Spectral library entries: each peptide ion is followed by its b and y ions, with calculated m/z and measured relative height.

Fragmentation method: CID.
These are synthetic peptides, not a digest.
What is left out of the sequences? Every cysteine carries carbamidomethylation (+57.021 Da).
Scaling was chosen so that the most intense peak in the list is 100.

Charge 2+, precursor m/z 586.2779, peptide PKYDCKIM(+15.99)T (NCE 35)
226.155 [24] b2
267.101 [8] y2
380.185 [3] y3
389.218 [15] b3
453.231 [12] b7++
504.245 [50] b4
508.280 [6] y4
526.749 [100] b8++
537.752 [28] y8++
664.276 [6] b5
668.311 [41] y5
783.338 [16] y6
792.371 [9] b6
905.455 [13] b7
946.401 [66] y7
1052.490 [1] b8
1074.496 [1] y8

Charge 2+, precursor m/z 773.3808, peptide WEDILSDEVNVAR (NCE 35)
246.156 [9] y2
316.129 [11] b2
345.224 [5] y3
401.706 [1] y7++
431.156 [23] b3
459.267 [28] y4
501.764 [1] y9++
544.240 [21] b4
558.336 [17] y5
615.820 [1] y11++
657.324 [31] b5
680.341 [2] y12++
687.378 [15] y6
744.356 [10] b6
802.405 [30] y7
859.383 [7] b7
889.437 [100] y8
988.426 [6] b8
1002.521 [70] y9
1087.494 [14] b9
1115.605 [10] y10
1201.537 [5] b10
1230.632 [29] y11
1300.606 [9] b11
1359.675 [1] y12
1371.643 [8] b12

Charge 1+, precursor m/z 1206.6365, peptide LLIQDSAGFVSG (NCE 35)
468.318 [2] b4
537.267 [2] y6
583.345 [5] b5
624.299 [3] y7
670.377 [9] b6
739.326 [3] y8
741.414 [6] b7
798.436 [6] b8
867.384 [7] y9
945.504 [53] b9
980.468 [5] y10
1044.572 [100] b10
1131.604 [31] b11

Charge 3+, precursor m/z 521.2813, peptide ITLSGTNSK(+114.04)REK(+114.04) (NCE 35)
215.139 [7] b2
415.255 [1] b4
546.299 [1] y3
574.294 [6] y8++
617.810 [26] y9++
674.352 [100] y10++
724.876 [17] y11++

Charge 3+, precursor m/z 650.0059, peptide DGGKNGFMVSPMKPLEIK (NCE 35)
260.197 [12] y2
300.192 [3] y5++
358.172 [1] b4
389.239 [2] y3
429.760 [1] y7++
453.711 [1] b9++
472.215 [8] b5
478.286 [11] y8++
497.227 [3] b10++
502.324 [2] y4
521.802 [14] y9++
529.237 [3] b6
571.336 [10] y10++
599.376 [8] y5
611.273 [3] b12++
636.856 [13] y11++
676.305 [2] b7
710.391 [11] y12++
723.847 [1] b14++
727.471 [4] y6
738.901 [100] y13++
780.389 [2] b15++
795.923 [5] y14++
807.345 [6] b8
844.910 [13] b16++
858.512 [4] y7
859.970 [5] y15++
888.481 [10] y16++
901.452 [2] b17++
906.414 [7] b9
916.992 [2] y17++
955.565 [10] y8
993.446 [4] b10
1042.597 [4] y9

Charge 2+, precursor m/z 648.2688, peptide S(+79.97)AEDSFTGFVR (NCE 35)
239.043 [9] b2
274.187 [32] y2
290.166 [1] y5++
368.085 [31] b3
407.216 [2] y7++
421.256 [31] y3
464.730 [7] y8++
478.277 [71] y4
483.112 [17] b4
529.251 [10] y9++
564.770 [6] y10++
570.144 [41] b5
579.325 [100] y5
717.213 [13] b6
726.393 [69] y6
813.425 [50] y7
818.260 [12] b7
875.282 [3] b8
928.452 [73] y8
1022.350 [9] b9
1057.495 [12] y9
1121.419 [12] b10

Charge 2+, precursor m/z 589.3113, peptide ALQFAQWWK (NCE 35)
185.128 [6] b2
313.187 [19] b3
333.192 [20] y2
460.255 [15] b4
497.251 [100] y7++
519.271 [30] y3
531.293 [26] b5
553.793 [5] y8++
647.330 [32] y4
659.351 [21] b6
718.367 [33] y5
845.430 [22] b7
865.436 [77] y6
993.494 [24] y7
1031.510 [38] b8

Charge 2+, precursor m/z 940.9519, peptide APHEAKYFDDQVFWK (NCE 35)
333.192 [4] y2
435.199 [2] b4
480.261 [6] y3
506.236 [3] b5
579.329 [2] y4
634.331 [3] b6
701.325 [1] b12++
707.388 [10] y5
774.859 [4] b13++
797.394 [2] b7
822.414 [15] y6
856.907 [100] y13++
867.899 [9] b14++
905.433 [5] y14++
1059.489 [8] b9
1084.510 [9] y8
1174.516 [7] b10
1247.573 [17] y9
1302.575 [1] b11
1375.668 [6] y10
1401.643 [4] b12
1446.705 [9] y11
1548.712 [4] b13
1575.748 [5] y12

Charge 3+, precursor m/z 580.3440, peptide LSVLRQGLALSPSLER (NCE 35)
201.123 [2] b2
301.169 [19] y5++
344.685 [12] y6++
401.227 [5] y7++
413.276 [3] b4
417.246 [3] y3
434.274 [14] b8++
436.745 [2] y8++
469.793 [36] b9++
493.287 [1] y9++
504.278 [16] y4
526.335 [51] b10++
569.377 [53] b5
601.330 [100] y5
618.377 [1] b12++
663.878 [6] y12++
688.362 [64] y6
720.420 [14] y13++
754.457 [3] b7
769.954 [22] y14++
801.446 [25] y7
813.470 [4] y15++
867.541 [8] b8
872.484 [13] y8
938.578 [19] b9
1051.662 [6] b10
1138.694 [6] b11

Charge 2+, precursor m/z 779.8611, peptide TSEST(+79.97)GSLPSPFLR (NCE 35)
288.203 [2] y2
318.130 [1] b3
435.271 [2] y3
532.324 [23] y4
577.784 [2] y10++
586.176 [3] b5
619.356 [4] y5
621.300 [2] y11++
643.197 [2] b6
685.821 [26] y12++
716.409 [100] y6
729.337 [5] y13++
730.229 [59] b7
829.493 [22] y7
843.313 [9] b8
916.525 [5] y8
973.547 [7] y9
1027.398 [4] b10
1154.561 [2] y10
1241.593 [2] y11
1271.519 [1] b12

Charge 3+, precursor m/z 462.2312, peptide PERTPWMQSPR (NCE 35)
175.119 [7] y1
227.103 [4] b2
242.629 [4] b4++
244.135 [5] y4++
272.172 [10] y2
291.156 [4] b5++
309.655 [10] y5++
359.204 [44] y3
383.204 [4] b3
384.195 [64] b6++
402.695 [2] y6++
449.716 [62] b7++
451.221 [23] y7++
484.251 [7] b4
487.262 [100] y4
501.745 [3] y8++
513.745 [26] b8++
557.261 [6] b9++
579.795 [32] y9++
581.304 [6] b5
605.787 [3] b10++
618.303 [58] y5
644.317 [47] y10++
767.383 [26] b6
804.382 [3] y6
898.424 [8] b7